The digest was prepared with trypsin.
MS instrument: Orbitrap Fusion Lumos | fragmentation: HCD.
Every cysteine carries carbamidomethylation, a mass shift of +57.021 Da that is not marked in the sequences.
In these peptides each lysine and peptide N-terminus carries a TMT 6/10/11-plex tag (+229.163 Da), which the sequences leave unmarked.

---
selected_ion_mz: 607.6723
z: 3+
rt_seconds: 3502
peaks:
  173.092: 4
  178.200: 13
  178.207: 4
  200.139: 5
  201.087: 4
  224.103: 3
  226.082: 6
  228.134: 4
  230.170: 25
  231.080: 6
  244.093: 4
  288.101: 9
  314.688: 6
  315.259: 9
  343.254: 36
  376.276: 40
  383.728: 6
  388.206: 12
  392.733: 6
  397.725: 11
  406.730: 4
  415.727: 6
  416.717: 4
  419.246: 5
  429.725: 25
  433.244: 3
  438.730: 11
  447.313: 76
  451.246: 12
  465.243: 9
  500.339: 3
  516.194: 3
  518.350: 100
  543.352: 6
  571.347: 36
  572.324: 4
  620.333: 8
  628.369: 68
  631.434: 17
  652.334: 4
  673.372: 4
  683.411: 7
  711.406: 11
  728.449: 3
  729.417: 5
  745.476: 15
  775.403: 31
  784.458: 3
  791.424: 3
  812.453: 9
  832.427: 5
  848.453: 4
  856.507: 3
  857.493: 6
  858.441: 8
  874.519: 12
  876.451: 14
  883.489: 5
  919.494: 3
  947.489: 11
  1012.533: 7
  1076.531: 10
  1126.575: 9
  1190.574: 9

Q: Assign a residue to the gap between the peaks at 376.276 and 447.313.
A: Taking the difference yields 71.037, in agreement with alanine (A), residue mass 71.037.

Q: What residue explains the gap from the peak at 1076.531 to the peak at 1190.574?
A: Delta = 114.043; match: asparagine (N) (residue mass 114.043).

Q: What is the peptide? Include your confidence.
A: LPMGM[+15.9949]TAENLAAK - 99%

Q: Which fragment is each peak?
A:
y3	518.350
y2	447.313
b4	628.369
y1	376.276
b1	343.254
b3	571.347
b5	775.403
whole tag	230.170
y4	631.434
y5	745.476
b6	876.451
y6	874.519
b5-CH4SO	711.406
b7	947.489
b8	1076.531
a1	315.259
b9	1190.574
b6-CH4SO	812.453
b9-CH4SO	1126.575
b6-H2O	858.441
b8-CH4SO	1012.533
a3	543.352
internal EN-H2O	226.082
y6-NH3	857.493
b7-CH4SO	883.489
internal NL-CO	200.139
internal EN	244.093
internal TA	173.092
a6	848.453
internal NL	228.134
internal AE	201.087
y5-NH3	728.449
a7	919.494
y3-H2O	500.339
y6-H2O	856.507